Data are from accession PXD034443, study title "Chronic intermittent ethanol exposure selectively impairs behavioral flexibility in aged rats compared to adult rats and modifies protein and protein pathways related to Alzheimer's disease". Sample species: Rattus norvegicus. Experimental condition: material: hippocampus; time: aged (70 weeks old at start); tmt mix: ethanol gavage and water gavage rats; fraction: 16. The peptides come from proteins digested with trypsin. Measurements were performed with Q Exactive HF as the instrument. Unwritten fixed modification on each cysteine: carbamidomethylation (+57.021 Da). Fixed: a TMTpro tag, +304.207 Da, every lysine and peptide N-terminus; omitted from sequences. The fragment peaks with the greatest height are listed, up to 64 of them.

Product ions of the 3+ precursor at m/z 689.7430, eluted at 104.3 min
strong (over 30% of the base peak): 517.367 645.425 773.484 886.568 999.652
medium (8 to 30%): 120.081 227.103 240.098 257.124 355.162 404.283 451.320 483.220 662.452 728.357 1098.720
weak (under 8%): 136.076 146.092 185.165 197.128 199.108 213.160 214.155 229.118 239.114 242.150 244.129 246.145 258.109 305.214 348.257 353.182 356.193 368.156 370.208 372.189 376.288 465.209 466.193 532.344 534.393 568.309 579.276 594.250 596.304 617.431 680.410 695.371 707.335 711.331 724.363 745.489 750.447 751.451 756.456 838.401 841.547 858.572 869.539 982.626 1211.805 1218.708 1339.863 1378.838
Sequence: VLQQLLVLQPEQQLN
Est. probability: 99%
PTMs: only the fixed ones
Chemical formula: C87[13C]7H160N22[15N]2O27
Matched intensity: 81%
Cleavages seen: 10 of 14
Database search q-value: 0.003
Precursor neutral mass: 2066.207 Da
Peptide ends: one end was not made by the enzyme
Residues whose order the peaks leave open: P10-Q13, L14-N15
Fragment ions: 246.145 y2+ | 728.357 y6+ | 404.283 b1+ | 517.367 b2+ | 645.425 b3+ | 773.484 b4+ | 886.568 b5+ | 999.652 b6+ | 1098.720 b7+ | 1211.805 b8+ | 1339.863 b9+ | 229.118 y2-NH3+ | 356.193 y3-H2O+ | 711.331 y6-NH3+ | 838.401 y7-H2O+ | 756.456 b4-NH3+ | 869.539 b5-NH3+ | 982.626 b6-NH3+ | 376.288 a1+ | 617.431 a3+ | 745.489 a4+ | 858.572 a5+ | 185.165 int. LV-CO | 199.108 int. PE-CO | 213.160 int. LV | 214.155 int. LQ-CO | 227.103 int. PE | 240.098 int. EQ-H2O | 242.150 int. LQ | 257.124 int. QQ | 258.109 int. EQ | 355.162 int. QPE | 370.208 int. LQQ | 483.220 int. QPEQ | 596.304 int. PEQQL | 305.214 cleaved tag